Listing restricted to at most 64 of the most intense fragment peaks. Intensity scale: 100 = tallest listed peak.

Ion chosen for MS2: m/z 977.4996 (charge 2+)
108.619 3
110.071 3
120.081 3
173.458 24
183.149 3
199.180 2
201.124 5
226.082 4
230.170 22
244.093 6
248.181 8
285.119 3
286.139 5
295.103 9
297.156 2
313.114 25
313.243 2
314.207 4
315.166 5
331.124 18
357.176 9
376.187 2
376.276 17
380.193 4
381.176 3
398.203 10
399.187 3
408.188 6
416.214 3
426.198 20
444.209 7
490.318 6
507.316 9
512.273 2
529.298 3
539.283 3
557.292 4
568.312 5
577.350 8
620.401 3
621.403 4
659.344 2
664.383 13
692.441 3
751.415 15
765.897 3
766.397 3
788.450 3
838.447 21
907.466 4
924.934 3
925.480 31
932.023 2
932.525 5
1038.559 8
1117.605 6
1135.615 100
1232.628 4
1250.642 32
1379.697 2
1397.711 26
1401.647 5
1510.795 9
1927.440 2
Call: ENSLLFDPLSSSSSNK[TMT6plex] [secure]
Modifications: a TMT 6/10/11-plex tag on K16; Molecular formula: C81[13C]4H137N20[15N]O31; Explained intensity: 75%; Bond coverage: 14 of 15; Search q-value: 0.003; From protein: Aminopeptidase N (ANPEP, P15144); Species: Homo sapiens; Measured neutral mass: 1952.985 Da; Order taken from the database: E1-N2
Ion assignments:
376.276: y1
490.318: y2
577.350: y3
664.383: y4
751.415: y5
838.447: y6
925.480: y7
1038.559: y8
1135.615: y9
568.312: y9²⁺
1250.642: y10
1397.711: y11
1510.795: y12
244.093: b2
331.124: b3
444.209: b4
557.292: b5
907.466: y7-H2O
1117.605: y9-H2O
1232.628: y10-H2O
1379.697: y11-H2O
226.082: b2-H2O
313.114: b3-H2O
426.198: b4-H2O
539.283: b5-H2O
416.214: a4
529.298: a5
201.124: internal SL
297.156: internal NSL-H2O
314.207: internal SLL
315.166: internal NSL
376.187: internal LFD
120.081: imm F
230.170: intact tag

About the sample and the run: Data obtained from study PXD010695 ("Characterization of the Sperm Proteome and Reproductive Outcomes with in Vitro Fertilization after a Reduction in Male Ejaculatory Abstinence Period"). Material from Homo sapiens was analysed. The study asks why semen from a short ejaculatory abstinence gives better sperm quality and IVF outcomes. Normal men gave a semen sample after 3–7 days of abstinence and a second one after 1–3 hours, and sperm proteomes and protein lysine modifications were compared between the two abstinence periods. Sample conditions: material: sperm from semen; clinical group: normal. Protease used: trypsin. Peptides were fragmented with HCD and the spectra were recorded on Orbitrap Fusion.